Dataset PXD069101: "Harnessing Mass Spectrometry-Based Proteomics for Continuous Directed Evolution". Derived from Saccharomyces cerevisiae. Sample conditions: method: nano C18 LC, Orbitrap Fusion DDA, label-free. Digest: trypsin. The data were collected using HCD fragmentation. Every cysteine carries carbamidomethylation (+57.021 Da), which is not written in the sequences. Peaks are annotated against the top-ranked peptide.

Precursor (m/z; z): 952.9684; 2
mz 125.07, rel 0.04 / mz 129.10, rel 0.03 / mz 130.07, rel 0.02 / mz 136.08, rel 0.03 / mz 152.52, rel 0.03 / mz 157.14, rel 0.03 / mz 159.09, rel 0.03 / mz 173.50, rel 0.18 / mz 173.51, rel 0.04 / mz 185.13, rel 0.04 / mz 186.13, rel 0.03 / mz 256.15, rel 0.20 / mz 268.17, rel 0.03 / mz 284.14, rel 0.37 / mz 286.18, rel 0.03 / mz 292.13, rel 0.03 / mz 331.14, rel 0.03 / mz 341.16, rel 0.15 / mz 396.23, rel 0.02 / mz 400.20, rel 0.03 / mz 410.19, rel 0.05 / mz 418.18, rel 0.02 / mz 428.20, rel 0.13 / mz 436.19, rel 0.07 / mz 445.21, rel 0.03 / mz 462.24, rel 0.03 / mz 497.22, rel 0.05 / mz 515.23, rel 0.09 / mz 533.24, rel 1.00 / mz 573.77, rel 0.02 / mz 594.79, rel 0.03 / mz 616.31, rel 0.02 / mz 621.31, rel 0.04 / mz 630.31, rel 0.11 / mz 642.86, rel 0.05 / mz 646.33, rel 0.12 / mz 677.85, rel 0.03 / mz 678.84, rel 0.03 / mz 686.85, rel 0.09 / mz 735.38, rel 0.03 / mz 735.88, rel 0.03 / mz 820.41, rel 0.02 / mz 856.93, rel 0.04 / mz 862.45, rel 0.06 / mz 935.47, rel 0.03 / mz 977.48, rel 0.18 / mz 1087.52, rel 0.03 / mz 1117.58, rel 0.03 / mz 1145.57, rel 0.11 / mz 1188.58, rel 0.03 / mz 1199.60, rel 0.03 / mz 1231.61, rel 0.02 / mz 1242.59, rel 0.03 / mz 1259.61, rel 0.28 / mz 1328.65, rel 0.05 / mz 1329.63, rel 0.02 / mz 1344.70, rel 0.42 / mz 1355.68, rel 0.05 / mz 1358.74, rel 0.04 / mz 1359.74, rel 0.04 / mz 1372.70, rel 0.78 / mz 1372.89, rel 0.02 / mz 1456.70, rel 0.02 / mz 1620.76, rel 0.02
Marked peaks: y4 (436.19), y5 +P (533.24), y6 +L (646.33), y11 (1199.60), y12 +E (1328.65), y13 +Q (1456.70), b2 +IA (185.13), b3 +T (286.18), b7 (862.45), b8 +D (977.48), b10 +PA (1145.57), b11 +N (1259.61), b11++ (630.31), b12 +L (1372.70), b12++ (686.85), b13++ +P (735.38), b15++ +WG (856.93), y4-H2O (418.18), y5-H2O (515.23), b3-H2O (268.17), b11-NH3 (1242.59), b11-H2O++ (621.31), b12-NH3 (1355.68), b12-H2O++ (677.85), a2 (157.14), a10 (1117.58), a12 (1344.70), internal PW-CO (256.15), internal PW (284.14), internal YQ (292.13), internal WGS (331.14), internal PWG (341.16), internal PANL (396.23), internal PWGS (428.20), Y immonium (136.08), W immonium (159.09), b13++ 13C (735.88)
Proposed peptide: IATYQERDPANLPWGSS
Confidence in the match: firm, 99%
Elemental formula: C84H125N23O28
Intensity explained: 83%
Bonds covered: 12 of 16
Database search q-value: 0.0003
Organism: Saccharomyces cerevisiae